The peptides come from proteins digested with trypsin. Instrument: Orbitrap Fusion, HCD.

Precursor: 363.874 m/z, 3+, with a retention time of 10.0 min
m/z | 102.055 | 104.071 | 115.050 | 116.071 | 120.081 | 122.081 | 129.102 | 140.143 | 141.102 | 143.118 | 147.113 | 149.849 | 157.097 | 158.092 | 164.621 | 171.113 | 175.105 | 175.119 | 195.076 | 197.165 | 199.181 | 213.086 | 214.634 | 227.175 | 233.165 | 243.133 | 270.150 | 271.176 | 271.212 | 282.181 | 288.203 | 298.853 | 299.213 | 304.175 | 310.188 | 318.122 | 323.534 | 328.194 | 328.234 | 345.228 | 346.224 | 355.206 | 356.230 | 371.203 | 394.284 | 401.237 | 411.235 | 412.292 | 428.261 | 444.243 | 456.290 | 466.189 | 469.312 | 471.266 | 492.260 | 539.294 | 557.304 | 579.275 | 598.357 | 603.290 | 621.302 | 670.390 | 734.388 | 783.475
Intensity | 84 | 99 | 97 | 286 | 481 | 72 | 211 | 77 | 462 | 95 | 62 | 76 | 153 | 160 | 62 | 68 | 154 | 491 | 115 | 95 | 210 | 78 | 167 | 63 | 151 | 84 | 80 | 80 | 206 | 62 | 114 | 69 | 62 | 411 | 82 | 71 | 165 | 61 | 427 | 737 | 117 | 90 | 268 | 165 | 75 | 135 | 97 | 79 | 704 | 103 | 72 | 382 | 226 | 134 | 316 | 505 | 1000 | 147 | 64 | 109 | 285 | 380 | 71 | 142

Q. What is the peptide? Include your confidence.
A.
  K(gg)LLEM(ox)GLR (prob. 0.99)

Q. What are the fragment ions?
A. immonium E (102.055); y_1-NH3 (158.092); y_1 (175.119); y_2-NH3 (271.176); y_2 (288.203); y_3-NH3 (328.194); a_2 (328.234); y_3 (345.228); b_2 (356.230); y_4-CH4SO (428.261); b_3 (469.312); y_4 (492.260); y_5-CH4SO (557.304); b_4 (598.357); y_5-H2O (603.290); y_5 (621.302); y_6-CH4SO (670.390); y_6 (734.388); y_7-CH4SO (783.475)